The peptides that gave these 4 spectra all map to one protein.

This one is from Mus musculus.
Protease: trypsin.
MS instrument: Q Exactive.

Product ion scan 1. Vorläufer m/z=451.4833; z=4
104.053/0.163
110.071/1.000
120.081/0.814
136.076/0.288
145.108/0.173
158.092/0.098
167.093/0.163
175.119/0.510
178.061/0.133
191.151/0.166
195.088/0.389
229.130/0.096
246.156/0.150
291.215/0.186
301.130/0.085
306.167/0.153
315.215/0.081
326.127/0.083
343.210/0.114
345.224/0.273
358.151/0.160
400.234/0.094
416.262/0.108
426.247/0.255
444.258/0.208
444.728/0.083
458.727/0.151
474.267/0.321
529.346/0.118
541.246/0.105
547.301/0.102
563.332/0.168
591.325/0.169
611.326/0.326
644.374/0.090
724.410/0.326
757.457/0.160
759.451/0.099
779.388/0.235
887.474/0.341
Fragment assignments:
| m/z | ion |
|---|---|
| 175.119 | y1 |
| 246.156 | y2 |
| 345.224 | y3 |
| 474.267 | y4 |
| 611.326 | y5 |
| 306.167 | y5^2 |
| 724.410 | y6 |
| 887.474 | y7 |
| 343.210 | b2 |
| 444.258 | b3 |
| 591.325 | b4 |
| 779.388 | b6 |
| 458.727 | b7^2 |
| 158.092 | y1-17 |
| 229.130 | y2-17 |
| 426.247 | b3-18 |
| 315.215 | a2 |
| 416.262 | a3 |
| 563.332 | a4 |
| 167.093 | internal GH-28 |
| 195.088 | internal GH |
| 301.130 | internal HY |
| 326.127 | internal MGH |
| 358.151 | internal GHY |
| 104.053 | immonium M |
| 110.071 | immonium H |
| 120.081 | immonium F |
| 136.076 | immonium Y |
| 145.108 | whole tag |
Match: [iTRAQ4plex]-PTTFMGHYLHEVAR
Match confidence: 0.99
Other contenders: -

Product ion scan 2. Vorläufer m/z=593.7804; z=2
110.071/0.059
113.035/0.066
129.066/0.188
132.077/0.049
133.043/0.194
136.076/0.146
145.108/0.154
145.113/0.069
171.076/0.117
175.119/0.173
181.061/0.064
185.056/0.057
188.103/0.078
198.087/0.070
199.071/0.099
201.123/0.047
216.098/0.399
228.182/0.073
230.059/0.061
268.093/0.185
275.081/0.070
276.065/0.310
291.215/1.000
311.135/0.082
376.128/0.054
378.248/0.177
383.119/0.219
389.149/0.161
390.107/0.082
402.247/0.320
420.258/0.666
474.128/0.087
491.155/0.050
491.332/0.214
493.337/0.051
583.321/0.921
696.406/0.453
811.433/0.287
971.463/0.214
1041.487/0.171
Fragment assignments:
| m/z | ion |
|---|---|
| 291.215 | y1 |
| 420.258 | y2 |
| 583.321 | y3 |
| 696.406 | y4 |
| 811.433 | y5 |
| 971.463 | y6 |
| 216.098 | b2 |
| 376.128 | b3 |
| 491.155 | b4 |
| 402.247 | y2-18 |
| 198.087 | b2-18 |
| 199.071 | b2-17 |
| 474.128 | b4-17 |
| 188.103 | a2 |
| 275.081 | internal NC[Carbamidomethyl] |
| 276.065 | internal C[Carbamidomethyl]D |
| 389.149 | internal C[Carbamidomethyl]DL |
| 390.107 | internal NC[Carbamidomethyl]D |
| 133.043 | immonium C(cam) |
| 136.076 | immonium Y |
| 145.108 | whole tag |
Match: TNC[Carbamidomethyl]DLYEK[iTRAQ4plex]
Match confidence: 0.99
Other contenders: -

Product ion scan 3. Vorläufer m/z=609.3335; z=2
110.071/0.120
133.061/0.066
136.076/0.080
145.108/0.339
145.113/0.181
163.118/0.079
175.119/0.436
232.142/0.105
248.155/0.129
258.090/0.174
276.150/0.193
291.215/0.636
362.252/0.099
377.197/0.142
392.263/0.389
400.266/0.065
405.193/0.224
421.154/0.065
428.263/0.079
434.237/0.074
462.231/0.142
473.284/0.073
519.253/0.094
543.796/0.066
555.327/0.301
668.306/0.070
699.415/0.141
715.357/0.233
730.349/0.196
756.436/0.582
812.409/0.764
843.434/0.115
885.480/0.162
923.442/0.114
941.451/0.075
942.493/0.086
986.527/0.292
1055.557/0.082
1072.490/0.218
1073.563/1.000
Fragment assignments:
| m/z | ion |
|---|---|
| 175.119 | y1 |
| 699.415 | y6 |
| 756.436 | y7 |
| 885.480 | y8 |
| 986.527 | y9 |
| 232.142 | b1 |
| 462.231 | b3 |
| 519.253 | b4 |
| 730.349 | b6 |
| 843.434 | b7 |
| 942.493 | b8 |
| 434.237 | a3 |
| 145.108 | whole tag |
Match: [iTRAQ4plex]-STEGPNLVTR
Match confidence: 0.99
Other contenders: -

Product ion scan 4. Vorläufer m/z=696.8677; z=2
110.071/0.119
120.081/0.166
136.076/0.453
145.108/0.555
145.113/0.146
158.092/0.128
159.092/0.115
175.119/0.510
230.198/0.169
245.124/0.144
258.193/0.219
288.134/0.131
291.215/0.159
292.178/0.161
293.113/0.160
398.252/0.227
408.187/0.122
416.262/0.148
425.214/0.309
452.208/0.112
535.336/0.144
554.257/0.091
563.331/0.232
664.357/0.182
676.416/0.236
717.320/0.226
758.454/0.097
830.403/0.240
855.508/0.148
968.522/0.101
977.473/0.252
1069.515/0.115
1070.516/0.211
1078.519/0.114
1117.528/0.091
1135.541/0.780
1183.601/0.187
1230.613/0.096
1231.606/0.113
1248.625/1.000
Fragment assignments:
| m/z | ion |
|---|---|
| 175.119 | y1 |
| 425.214 | y3 |
| 554.257 | y4 |
| 717.320 | y5 |
| 830.403 | y6 |
| 977.473 | y7 |
| 1078.519 | y8 |
| 1135.541 | y9 |
| 258.193 | b1 |
| 416.262 | b3 |
| 563.331 | b4 |
| 676.416 | b5 |
| 968.522 | b7 |
| 158.092 | y1-17 |
| 245.124 | y2-17 |
| 408.187 | y3-17 |
| 1117.528 | y9-18 |
| 398.252 | b3-18 |
| 230.198 | a1 |
| 535.336 | a4 |
| 293.113 | internal YE |
| 120.081 | immonium F |
| 136.076 | immonium Y |
| 145.108 | whole tag |
Match: [iTRAQ4plex]-LGTFLYEYSR
Match confidence: 0.99
Other contenders: -

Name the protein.
Albumin (Alb, P07724).

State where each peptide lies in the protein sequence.
PTTFMGHYLHEVAR (155-168), LGTFLYEYSR (351-360), TNCDLYEK (414-421), STEGPNLVTR (593-602).

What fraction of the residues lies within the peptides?
The peptides include 42 of the 608 residues of the protein (7%).